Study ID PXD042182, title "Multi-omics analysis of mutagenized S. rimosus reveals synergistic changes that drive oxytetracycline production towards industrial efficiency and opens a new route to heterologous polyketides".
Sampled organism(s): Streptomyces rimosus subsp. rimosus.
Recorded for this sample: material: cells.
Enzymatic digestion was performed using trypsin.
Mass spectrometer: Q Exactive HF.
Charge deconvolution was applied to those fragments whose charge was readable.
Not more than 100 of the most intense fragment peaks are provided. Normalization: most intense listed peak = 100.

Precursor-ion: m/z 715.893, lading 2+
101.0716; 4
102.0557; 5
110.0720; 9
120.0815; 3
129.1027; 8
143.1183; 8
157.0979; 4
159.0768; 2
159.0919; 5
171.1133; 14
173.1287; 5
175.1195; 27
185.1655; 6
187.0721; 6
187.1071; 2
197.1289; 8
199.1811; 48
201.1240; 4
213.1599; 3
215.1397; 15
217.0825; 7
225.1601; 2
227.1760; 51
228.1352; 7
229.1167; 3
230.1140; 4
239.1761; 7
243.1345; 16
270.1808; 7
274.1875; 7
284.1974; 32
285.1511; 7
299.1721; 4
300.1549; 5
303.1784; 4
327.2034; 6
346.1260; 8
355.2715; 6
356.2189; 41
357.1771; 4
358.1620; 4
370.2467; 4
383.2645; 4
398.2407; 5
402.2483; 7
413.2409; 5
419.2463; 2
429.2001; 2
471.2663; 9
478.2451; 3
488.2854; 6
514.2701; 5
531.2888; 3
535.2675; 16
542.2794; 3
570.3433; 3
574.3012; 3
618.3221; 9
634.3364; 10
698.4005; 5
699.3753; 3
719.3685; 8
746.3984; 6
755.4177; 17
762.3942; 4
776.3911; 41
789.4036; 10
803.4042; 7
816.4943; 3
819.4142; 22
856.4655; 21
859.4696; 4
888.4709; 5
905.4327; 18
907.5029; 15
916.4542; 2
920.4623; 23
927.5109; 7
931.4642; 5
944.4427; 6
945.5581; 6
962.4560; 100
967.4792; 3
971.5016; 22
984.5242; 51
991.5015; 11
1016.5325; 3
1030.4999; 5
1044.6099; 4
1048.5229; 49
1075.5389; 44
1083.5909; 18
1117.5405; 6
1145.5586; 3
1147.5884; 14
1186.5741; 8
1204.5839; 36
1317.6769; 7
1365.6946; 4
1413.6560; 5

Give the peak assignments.
* 984.5242 = y11-CH4SO
* 1048.5229 = y11
* 284.1974 = b3
* 175.1195 = y1
* 920.4623 = y9
* 819.4142 = y8
* 856.4655 = y9-CH4SO
* 1083.5909 = y12-CH4SO
* 755.4177 = y8-CH4SO
* 535.2675 = y5
* 1147.5884 = y12
* 171.1133 = b2
* 991.5015 = y10
* 634.3364 = y6
* 471.2663 = y5-CH4SO
* 143.1183 = a2
* 270.1808 = int GIV
* 228.1352 = int VGA
* 355.2715 = a4
* 327.2034 = int GIVG
* 698.4005 = y7-CH4SO
* 230.1140 = int GAT
* 762.3942 = y7
* 101.0716 = imm Q
* 383.2645 = b4
* 478.2451 = y4
* 574.3012 = y12²⁺

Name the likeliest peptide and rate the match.
IGIVGATGQVGGVM(ox)R
Confidence: high

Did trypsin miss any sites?
It has none.